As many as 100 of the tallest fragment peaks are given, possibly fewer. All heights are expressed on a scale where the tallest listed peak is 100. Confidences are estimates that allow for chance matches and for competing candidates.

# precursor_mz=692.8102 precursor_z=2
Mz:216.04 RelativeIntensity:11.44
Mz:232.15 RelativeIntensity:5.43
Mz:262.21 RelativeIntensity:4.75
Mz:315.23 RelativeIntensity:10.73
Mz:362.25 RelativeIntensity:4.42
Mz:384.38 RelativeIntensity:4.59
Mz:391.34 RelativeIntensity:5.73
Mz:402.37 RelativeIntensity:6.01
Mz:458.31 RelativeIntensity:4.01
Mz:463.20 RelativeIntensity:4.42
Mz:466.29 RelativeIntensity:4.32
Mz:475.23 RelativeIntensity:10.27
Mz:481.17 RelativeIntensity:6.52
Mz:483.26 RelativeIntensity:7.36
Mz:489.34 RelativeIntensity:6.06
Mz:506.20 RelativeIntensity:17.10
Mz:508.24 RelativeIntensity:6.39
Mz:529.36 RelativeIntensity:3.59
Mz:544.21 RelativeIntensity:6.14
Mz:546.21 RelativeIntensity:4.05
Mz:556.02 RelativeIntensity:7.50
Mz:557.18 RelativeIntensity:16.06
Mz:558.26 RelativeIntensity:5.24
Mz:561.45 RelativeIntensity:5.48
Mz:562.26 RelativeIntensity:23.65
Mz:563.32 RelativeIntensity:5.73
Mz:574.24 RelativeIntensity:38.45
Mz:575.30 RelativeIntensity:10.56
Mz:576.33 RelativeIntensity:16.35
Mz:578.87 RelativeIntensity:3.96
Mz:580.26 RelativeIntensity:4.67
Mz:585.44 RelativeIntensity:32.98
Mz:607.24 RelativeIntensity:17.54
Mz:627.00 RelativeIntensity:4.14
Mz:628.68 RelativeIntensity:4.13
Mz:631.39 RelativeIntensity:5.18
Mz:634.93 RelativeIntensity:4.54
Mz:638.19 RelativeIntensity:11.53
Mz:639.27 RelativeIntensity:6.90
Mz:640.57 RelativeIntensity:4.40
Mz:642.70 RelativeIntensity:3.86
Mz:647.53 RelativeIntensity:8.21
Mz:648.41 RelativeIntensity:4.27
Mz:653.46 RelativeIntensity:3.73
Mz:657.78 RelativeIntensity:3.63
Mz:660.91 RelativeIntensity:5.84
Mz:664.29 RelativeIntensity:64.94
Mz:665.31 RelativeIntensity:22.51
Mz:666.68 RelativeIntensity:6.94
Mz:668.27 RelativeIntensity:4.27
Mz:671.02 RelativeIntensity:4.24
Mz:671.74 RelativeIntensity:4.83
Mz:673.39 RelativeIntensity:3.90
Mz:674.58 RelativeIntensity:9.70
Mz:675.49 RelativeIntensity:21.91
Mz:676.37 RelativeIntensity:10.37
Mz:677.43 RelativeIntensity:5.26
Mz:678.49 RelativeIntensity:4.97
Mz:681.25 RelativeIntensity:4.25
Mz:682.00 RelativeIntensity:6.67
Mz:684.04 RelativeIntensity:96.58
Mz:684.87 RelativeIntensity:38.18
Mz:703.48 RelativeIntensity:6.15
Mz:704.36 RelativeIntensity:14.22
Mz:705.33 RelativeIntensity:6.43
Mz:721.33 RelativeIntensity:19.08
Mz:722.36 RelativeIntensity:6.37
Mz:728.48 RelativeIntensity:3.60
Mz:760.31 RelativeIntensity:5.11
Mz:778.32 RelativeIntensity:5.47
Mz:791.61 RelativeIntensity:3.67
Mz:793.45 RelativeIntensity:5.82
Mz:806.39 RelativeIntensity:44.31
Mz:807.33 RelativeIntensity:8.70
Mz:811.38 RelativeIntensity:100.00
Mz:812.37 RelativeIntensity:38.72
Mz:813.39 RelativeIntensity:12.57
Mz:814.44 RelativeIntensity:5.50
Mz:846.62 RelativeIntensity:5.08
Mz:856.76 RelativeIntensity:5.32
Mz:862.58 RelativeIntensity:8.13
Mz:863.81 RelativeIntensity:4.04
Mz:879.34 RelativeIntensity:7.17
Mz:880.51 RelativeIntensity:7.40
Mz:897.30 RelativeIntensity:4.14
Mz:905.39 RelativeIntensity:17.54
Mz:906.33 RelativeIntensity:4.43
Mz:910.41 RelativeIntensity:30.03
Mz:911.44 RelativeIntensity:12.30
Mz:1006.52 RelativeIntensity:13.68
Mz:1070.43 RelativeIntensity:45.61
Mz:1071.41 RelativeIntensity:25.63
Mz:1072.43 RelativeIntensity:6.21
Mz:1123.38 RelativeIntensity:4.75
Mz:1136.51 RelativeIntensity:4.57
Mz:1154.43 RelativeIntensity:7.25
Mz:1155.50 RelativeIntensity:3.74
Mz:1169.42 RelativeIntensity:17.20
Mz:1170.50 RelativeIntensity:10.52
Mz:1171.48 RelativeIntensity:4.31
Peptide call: TNVC[+57.0215]VFGTDESR
Certainty: 99%
Other contenders: none in contention
Matched intensity: 59%; Backbone bonds with an ion: 8 of 11; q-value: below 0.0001; Protein: W2 domain-containing protein (A0A8W8N441); Protein's organism: Magallana gigas; Stretches of unproven order: T1-N2, D9-E10, S11-R12
Matched peaks:
- y2 +SR, 262.21
- y4 +DE, 506.20
- y5 +T, 607.24
- y6 +G, 664.29
- y7 +F, 811.38
- y8 +V, 910.41
- y9 +C[+57.0215], 1070.43
- y10 +V, 1169.42
- y10^2, 585.44
- b2 +TN, 216.04
- b3 +V, 315.23
- b4 +C[+57.0215], 475.23
- b5 +V, 574.24
- b6 +F, 721.33
- b7 +G, 778.32
- b8 +T, 879.34
- b10 +DE, 1123.38
- y10-H2O^2, 576.33
- b5-NH3, 557.18
- b6-NH3, 704.36
- b7-H2O, 760.31
- a5, 546.21
- prec-H2O^2, 684.04
- b5-NH3 iso1, 558.26
- b5 iso1, 575.30
- y6 iso1, 665.31
- b6-NH3 iso1, 705.33
- b6 iso1, 722.36
- y7 iso1, 812.37
- y8 iso1, 911.44
- y9 iso1, 1071.41
- y10 iso1, 1170.50

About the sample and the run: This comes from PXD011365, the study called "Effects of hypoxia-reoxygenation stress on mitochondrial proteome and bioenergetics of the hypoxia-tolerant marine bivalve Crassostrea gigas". Taxon: Magallana gigas. The digest was prepared with trypsin. Fragments were measured at unit resolution, so match them within 0.5 m/z.